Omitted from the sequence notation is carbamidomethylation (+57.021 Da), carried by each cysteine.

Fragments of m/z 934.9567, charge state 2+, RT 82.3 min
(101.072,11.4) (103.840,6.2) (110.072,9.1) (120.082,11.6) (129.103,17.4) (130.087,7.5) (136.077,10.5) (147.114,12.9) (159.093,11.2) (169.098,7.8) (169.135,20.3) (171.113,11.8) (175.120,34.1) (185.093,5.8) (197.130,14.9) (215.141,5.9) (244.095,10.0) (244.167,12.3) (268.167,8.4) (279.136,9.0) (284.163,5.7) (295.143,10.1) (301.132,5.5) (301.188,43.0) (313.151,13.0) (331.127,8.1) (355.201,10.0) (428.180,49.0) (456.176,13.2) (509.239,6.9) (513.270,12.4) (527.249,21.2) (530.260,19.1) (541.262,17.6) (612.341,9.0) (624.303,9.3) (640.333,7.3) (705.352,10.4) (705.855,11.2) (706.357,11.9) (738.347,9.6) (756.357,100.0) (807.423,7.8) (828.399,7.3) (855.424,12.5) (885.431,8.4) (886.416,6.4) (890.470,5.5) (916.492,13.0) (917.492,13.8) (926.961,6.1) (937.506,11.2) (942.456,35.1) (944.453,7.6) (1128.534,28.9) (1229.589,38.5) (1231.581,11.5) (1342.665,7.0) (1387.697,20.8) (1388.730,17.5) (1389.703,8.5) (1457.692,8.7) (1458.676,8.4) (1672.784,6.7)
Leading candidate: VPSQDITWSVPEGGDGPK
Probability: 99%
Modified residues: none | Chemical formula: C82H125N21O29 | Theoretical neutral mass: 1867.8952 Da | Precursor mass error: +1.9 ppm | Bonds covered: 14 of 17 | Species: Candida albicans | Residues the ladder does not order: P11-E12, G13-D15
Assignments:
(101.072,11.4)(imm(Q)) (103.840,6.2)(?) (110.072,9.1)(?) (120.082,11.6)(?) (129.103,17.4)(y1-H2O) (130.087,7.5)(y1-NH3) (136.077,10.5)(?) (147.114,12.9)(y1) (159.093,11.2)(imm(W)) (169.098,7.8)(?) (169.135,20.3)(a2) (171.113,11.8)(?) (175.120,34.1)(?) (185.093,5.8)(PS internal) (197.130,14.9)(b2) (215.141,5.9)(IT internal) (244.095,10.0)(QD internal) (244.167,12.3)(y2) (268.167,8.4)(?) (279.136,9.0)(?) (284.163,5.7)(b3) (295.143,10.1)(PSQ-H2O internal) (301.132,5.5)(?) (301.188,43.0)(y3) (313.151,13.0)(PSQ internal) (331.127,8.1)(SQD internal) (355.201,10.0)(?) (428.180,49.0)(PSQD internal) (456.176,13.2)(PEGGD internal) (509.239,6.9)(b5-H2O) (513.270,12.4)(?) (527.249,21.2)(b5) (530.260,19.1)(y6) (541.262,17.6)(PSQDI internal) (612.341,9.0)(a6) (624.303,9.3)(?) (640.333,7.3)(b6) (705.352,10.4)(?) (705.855,11.2)(?) (706.357,11.9)(?) (738.347,9.6)(y8-H2O) (756.357,100.0)(y8) (807.423,7.8)(?) (828.399,7.3)(?) (855.424,12.5)(y9) (885.431,8.4)(y17^2) (886.416,6.4)(?) (890.470,5.5)(?) (916.492,13.0)(?) (917.492,13.8)(?) (926.961,6.1)(?) (937.506,11.2)(?) (942.456,35.1)(y10) (944.453,7.6)(?) (1128.534,28.9)(y11) (1229.589,38.5)(y12) (1231.581,11.5)(?) (1342.665,7.0)(y13) (1387.697,20.8)(?) (1388.730,17.5)(?) (1389.703,8.5)(?) (1457.692,8.7)(y14) (1458.676,8.4)(?) (1672.784,6.7)(y16)

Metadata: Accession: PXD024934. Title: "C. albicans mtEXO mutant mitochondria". This sample is of Candida albicans origin. Sample details: material: isolated mitochondria; extract: FASP trypsin digest. The digesting enzyme was trypsin. Recorded with HCD fragmentation (instrument: LTQ Orbitrap Elite).